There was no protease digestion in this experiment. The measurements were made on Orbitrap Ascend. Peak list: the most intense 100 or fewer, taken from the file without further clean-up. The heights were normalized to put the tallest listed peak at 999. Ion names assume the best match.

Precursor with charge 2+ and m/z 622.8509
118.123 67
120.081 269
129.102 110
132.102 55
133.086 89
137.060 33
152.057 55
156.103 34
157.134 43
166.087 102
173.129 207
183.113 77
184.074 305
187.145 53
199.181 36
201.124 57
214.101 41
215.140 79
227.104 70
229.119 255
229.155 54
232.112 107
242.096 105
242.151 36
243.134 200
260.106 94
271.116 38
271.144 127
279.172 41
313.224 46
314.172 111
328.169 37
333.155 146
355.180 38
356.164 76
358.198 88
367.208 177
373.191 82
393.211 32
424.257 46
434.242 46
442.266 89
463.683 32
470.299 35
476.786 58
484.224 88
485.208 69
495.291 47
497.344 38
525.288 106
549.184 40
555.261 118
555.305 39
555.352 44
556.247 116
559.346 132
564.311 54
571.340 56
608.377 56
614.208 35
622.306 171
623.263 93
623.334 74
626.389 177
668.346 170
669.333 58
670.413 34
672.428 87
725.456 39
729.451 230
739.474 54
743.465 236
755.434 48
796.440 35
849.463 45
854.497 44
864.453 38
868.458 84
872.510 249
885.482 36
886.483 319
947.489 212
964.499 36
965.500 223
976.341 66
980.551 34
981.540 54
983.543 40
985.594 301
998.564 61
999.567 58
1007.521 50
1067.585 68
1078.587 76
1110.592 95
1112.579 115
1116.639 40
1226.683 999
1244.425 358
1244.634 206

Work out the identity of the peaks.
559.346 is y5, 672.428 is y6 +I, 743.465 is y7 +A, 872.510 is y8 +E, 985.594 is y9 +L, 1116.639 is y10 +M, 260.106 is b2 +QM, 373.191 is b3 +L, 885.482 is b8, 998.564 is b9 +L, 564.311 is b10++ +E, 229.119 is y2-H2O, 725.456 is y7-H2O, 854.497 is y8-H2O, 242.096 is b2-H2O, 355.180 is b3-H2O, 356.164 is b3-NH3, 484.224 is b4-H2O, 485.208 is b4-NH3, 555.261 is b5-H2O, 556.247 is b5-NH3, 668.346 is b6-H2O, 669.333 is b6-NH3, 796.440 is b7-H2O, 868.458 is b8-NH3, 434.242 is b8-H2O++, 980.551 is b9-H2O, 981.540 is b9-NH3, 1110.592 is b10-NH3, 555.305 is b10-H2O++, 232.112 is a2, 313.224 is int(AIK), 314.172 is int(LEA), 442.266 is int(EAIK), 999.567 is b9 isotope

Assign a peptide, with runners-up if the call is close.
QMLEAIKALEV, probability 99%

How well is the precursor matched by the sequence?
Calculated m/z: 622.8496; error: +2.1 ppm.